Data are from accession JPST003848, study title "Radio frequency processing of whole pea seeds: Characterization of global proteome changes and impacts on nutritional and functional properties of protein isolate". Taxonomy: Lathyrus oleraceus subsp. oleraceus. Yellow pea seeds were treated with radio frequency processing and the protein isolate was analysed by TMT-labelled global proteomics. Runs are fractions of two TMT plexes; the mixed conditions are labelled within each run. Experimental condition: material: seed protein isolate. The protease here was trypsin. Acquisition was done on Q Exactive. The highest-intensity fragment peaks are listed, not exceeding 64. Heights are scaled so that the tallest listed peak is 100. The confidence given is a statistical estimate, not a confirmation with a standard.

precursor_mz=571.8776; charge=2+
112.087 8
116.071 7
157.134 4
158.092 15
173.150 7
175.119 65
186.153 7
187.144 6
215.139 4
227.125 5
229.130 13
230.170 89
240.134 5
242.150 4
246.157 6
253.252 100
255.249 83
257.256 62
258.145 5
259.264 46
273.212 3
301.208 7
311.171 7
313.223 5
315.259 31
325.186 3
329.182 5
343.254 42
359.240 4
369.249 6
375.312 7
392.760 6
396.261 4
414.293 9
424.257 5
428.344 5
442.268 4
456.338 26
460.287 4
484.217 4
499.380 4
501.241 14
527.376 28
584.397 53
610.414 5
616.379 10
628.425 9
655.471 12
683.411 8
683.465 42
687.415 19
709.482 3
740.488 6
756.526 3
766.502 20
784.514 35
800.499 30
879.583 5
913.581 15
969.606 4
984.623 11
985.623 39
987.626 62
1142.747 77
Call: (+229.16)-LLAGVTIAR (99%)
Elemental formula: C49[13C]4H96N13[15N]O13
Monoisotopic mass: 1141.7386 Da
Error: +1.8 ppm
Intensity explained: 53%
Observed mass: 1141.741 Da
Residues whose order the peaks leave open: none
Fragment assignments: 112.09 imm R-NH3, 158.09 y1-NH3+, 175.12 y1+, 229.13 y2-NH3+, 230.17 whole tag, 240.13 internal-GVT-H2O, 242.15 internal-LAG, 246.16 y2+, 258.15 internal-GVT, 315.26 a1+, 329.18 internal-AGVT, 343.25 b1+, 359.24 y3+, 428.34 a2+, 456.34 b2+, 460.29 y4+, 499.38 a3+, 527.38 b3+, 584.40 b4+, 616.38 y6+, 655.47 a5+, 683.47 b5+, 687.42 y7+, 766.50 b6-H2O+, 784.51 b6+, 800.50 y8+, 879.58 b7-H2O+, 1142.75 prec+